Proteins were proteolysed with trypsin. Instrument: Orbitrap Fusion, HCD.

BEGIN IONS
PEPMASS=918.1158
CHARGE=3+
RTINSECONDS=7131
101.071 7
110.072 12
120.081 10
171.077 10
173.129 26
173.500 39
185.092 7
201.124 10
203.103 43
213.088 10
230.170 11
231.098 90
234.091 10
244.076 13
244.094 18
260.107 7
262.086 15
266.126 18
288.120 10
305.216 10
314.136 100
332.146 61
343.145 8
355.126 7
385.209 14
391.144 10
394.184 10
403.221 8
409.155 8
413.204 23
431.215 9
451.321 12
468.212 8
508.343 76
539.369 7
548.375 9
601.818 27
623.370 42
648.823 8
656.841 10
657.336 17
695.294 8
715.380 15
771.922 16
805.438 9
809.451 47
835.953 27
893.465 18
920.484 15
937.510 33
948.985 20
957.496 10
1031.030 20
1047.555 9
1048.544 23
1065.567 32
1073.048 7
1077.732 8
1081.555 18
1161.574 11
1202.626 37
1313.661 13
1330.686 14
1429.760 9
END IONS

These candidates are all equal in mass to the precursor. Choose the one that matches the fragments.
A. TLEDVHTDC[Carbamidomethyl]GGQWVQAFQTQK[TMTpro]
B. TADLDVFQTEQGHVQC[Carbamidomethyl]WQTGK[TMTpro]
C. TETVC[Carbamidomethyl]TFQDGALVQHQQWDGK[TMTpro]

Option C, TETVC[Carbamidomethyl]TFQDGALVQHQQWDGK[TMTpro]. A count of matched b and y ions gives 1 for A, 3 for B and 21 for C.

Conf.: 0.99
Peak assignments: 101.071 is Imm-Q, 110.072 is Imm-H, 120.081 is Imm-F, 173.129 is internal TV-CO, 201.124 is internal TV, 203.103 is a2, 213.088 is b2-H2O, 231.098 is b2, 234.091 is internal C[Carbamidomethyl]T-CO, 244.076 is internal C[Carbamidomethyl]T-H2O, 244.094 is internal QD, 260.107 is internal VC[Carbamidomethyl], 262.086 is internal C[Carbamidomethyl]T, 266.126 is internal QH, 305.216 is intact tag, 314.136 is b3-H2O, 332.146 is b3, 391.144 is internal C[Carbamidomethyl]TF-H2O, 394.184 is internal QHQ, 403.221 is a4, 409.155 is internal C[Carbamidomethyl]TF, 413.204 is b4-H2O, 431.215 is b4, 451.321 is y1, 508.343 is y2, 601.818 is y7^2, 623.370 is y3, 656.841 is y8-H2O^2, 657.336 is y8-NH3^2, 715.380 is y9^2, 771.922 is y10^2, 809.451 is y4, 835.953 is y12^2, 893.465 is y13^2, 920.484 is y5-NH3, 937.510 is y5, 948.985 is y14-NH3^2, 957.496 is y14^2, 1031.030 is y15^2, 1047.555 is y6-H2O, 1048.544 is y6-NH3, 1065.567 is y6, 1073.048 is y16-NH3^2, 1081.555 is y16^2, 1161.574 is y17^2, 1202.626 is y7, 1313.661 is y8-NH3, 1330.686 is y8, 1429.760 is y9